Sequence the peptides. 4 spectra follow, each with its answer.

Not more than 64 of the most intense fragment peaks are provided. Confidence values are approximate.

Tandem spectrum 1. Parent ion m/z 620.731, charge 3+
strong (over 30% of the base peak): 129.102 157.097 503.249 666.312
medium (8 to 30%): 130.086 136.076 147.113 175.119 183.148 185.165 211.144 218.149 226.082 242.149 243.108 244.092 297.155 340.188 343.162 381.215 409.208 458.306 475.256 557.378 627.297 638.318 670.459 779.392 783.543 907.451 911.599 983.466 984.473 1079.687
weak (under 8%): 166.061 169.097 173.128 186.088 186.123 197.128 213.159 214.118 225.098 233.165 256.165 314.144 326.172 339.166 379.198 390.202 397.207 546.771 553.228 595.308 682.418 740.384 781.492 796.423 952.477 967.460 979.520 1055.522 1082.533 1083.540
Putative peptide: LKLGAAQVPAQLLVAVLR (prob. 90%)
Calculated monoisotopic mass: 1859.1720 Da; Matched intensity: 12%
Annotation: 557.378 (y5) | 670.459 (y6) | 783.543 (y7) | 458.306 (y4) | 175.119 (y1) | 1079.687 (y10) | 911.599 (y8) | 781.492 (b8) | 682.418 (b7) | 233.165 (b5-H2O²⁺)

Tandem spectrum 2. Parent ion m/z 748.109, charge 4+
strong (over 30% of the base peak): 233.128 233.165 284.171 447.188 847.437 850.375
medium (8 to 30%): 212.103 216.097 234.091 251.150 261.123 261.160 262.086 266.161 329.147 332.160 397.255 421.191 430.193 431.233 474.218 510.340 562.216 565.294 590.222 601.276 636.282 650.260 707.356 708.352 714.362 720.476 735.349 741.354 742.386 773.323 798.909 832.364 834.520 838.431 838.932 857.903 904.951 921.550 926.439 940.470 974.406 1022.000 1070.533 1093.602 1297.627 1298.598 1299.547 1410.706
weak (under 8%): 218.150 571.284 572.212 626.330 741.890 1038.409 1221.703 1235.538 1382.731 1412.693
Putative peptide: FLC(+57.02)TGGVDPYADPNTC(+57.02)KGDSGGPLIIHK (prob. 99%)
Calculated monoisotopic mass: 2988.4110 Da; Matched intensity: 77%
Annotation: 847.437 (y16²⁺) | 850.375 (b8) | 284.171 (y2) | 233.128 (PY-CO internal) | 447.188 (DPYA internal) | 233.165 (a2) | 1093.602 (y11) | 940.470 (y18²⁺) | 397.255 (y3) | 261.160 (b2) | 266.161 (y2-H2O) | 904.951 (y17²⁺) | 421.191 (b3) | 261.123 (PY internal) | 1070.533 (y20²⁺) | 921.550 (y9) | 838.932 (y16-NH3²⁺) | 636.282 (b6) | 1022.000 (y19²⁺) | 838.431 (y16-H2O²⁺) | 262.086 (C(+57.02)T internal) | 332.160 (PYA internal) | 251.150 (IH internal) | 212.103 (PN internal) | 832.364 (b8-H2O) | 742.386 (y14²⁺ isotope) | 510.340 (y4) | 720.476 (y6) | 735.349 (b7) | 798.909 (y15²⁺) | 216.097 (NT internal) | 565.294 (y16³⁺) | 834.520 (y8) | 234.091 (C(+57.02)T-CO internal) | 601.276 (PNTC(+57.02)K internal) | 329.147 (GGVD internal) | 707.356 (a7) | 741.890 (y14²⁺) | 1221.703 (y12)

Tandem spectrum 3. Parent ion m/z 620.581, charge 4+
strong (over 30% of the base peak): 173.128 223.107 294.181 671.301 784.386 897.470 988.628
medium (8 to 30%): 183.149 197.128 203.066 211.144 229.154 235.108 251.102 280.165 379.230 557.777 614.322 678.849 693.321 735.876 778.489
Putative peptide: IKDAFDRNPGLQNLLLDDFFK (prob. 90%)
Calculated monoisotopic mass: 2478.2907 Da; Matched intensity: 40%
Annotation: 784.386 (y6) | 897.470 (y7) | 294.181 (y2) | 671.301 (y5) | 557.777 (b10²⁺) | 614.322 (b11²⁺)

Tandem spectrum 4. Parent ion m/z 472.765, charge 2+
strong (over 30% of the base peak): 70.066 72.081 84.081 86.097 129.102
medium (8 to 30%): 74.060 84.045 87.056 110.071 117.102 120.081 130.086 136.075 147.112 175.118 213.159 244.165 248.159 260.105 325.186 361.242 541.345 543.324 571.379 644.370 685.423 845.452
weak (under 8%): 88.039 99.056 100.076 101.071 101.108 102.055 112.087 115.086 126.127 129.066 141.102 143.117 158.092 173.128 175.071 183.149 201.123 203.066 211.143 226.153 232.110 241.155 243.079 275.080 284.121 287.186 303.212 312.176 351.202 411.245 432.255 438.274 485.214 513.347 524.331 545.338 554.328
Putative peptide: VC(+57.02)NPIITK (prob. 90%)
Calculated monoisotopic mass: 943.5161 Da; Matched intensity: 57%
Annotation: 72.081 (imm V) | 86.097 (imm L/I) | 129.102 (y1-H2O) | 84.081 (imm K-NH3) | 70.066 (imm P) | 147.112 (y1) | 571.379 (y5) | 130.086 (y1-NH3) | 685.423 (y6) | 325.186 (NPI internal) | 248.159 (y2) | 260.105 (b2) | 74.060 (imm T) | 87.056 (imm N) | 361.242 (y3) | 845.452 (y7) | 232.110 (a2) | 101.108 (imm K) | 485.214 (C(+57.02)NPI internal)

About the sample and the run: Proteins were cut into peptides with trypsin.